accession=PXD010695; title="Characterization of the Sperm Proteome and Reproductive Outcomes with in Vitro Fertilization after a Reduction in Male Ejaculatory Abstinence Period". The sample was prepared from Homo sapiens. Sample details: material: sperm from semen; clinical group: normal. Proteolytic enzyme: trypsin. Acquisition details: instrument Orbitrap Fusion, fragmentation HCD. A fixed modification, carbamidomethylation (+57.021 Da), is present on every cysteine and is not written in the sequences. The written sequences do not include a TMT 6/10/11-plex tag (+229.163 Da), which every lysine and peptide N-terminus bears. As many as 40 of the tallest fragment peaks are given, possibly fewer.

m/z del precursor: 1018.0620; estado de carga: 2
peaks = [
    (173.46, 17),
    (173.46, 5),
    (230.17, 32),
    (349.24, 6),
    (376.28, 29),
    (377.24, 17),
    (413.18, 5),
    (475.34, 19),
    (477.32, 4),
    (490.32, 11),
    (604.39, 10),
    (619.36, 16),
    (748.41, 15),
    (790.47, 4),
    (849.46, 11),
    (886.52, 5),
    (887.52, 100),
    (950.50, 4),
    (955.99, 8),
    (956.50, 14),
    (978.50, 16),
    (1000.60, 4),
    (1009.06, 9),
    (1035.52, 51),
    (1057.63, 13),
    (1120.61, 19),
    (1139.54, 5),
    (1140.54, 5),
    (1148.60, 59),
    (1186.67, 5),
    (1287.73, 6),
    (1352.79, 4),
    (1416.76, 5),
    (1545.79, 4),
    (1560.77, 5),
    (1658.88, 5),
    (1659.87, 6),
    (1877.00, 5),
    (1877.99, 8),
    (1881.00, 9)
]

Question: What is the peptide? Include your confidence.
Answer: FLEETEGIPWEVK
Estimated probability: 0.99
Other candidates: none

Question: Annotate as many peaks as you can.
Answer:
376.28 → y1
475.34 → y2
604.39 → y3
790.47 → y4
887.52 → y5
1000.60 → y6
1057.63 → y7
1186.67 → y8
1416.76 → y10
1545.79 → y11
1658.88 → y12
377.24 → b1
490.32 → b2
619.36 → b3
748.41 → b4
849.46 → b5
978.50 → b6
1035.52 → b7
1148.60 → b8
1560.77 → b11
349.24 → a1
950.50 → a6
1120.61 → a8
1009.06 → p-H2O++
413.18 → PWE internal
230.17 → tag ion